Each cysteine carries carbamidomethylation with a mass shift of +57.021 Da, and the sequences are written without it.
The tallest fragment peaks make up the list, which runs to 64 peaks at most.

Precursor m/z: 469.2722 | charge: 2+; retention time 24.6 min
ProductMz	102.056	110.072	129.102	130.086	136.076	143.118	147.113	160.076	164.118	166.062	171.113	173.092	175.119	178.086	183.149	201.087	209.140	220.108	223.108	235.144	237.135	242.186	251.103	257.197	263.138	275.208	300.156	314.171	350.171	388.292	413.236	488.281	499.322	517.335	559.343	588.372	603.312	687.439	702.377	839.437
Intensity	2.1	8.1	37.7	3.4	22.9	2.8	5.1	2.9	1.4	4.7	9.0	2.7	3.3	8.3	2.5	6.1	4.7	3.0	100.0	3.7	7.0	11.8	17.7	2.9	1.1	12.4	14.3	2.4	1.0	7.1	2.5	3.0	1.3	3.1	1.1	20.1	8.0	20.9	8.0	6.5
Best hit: SYVAELKK
Certainty: 0.99
Mods: none | Explained intensity: 81% | Order taken from the database: S1-Y2
Assigned peaks: 223.108 a2+; 129.102 y1-H2O+; 136.076 Imm-Y; 687.439 y6+; 588.372 y5+; 251.103 b2+; 300.156 internal-VAE; 275.208 y2+; 242.186 internal-LK; 171.113 internal-VA; 388.292 y3+; 201.087 internal-AE; 147.113 y1+; 235.144 internal-YV-CO; 130.086 y1-NH3+; 517.335 y4+; 257.197 y2-H2O+; 143.118 internal-VA-CO; 173.092 internal-AE-CO; 314.171 internal-AEL; 102.056 Imm-E; 499.322 y4-H2O+; 263.138 internal-YV; 350.171 b3+
Likely interfering peptide: VHVDEALR, charge 2, m/z 469.76; its peaks: 175.119 y1+; 237.135 b2+; 488.281 y4+; 603.312 y5+; 702.377 y6+; 839.437 y7+

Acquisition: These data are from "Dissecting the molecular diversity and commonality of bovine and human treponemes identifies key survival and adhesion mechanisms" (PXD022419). Experimental condition: organism: Treponema pedis; material: cell pellet. Proteolysis: trypsin. Instrument of acquisition: Q Exactive.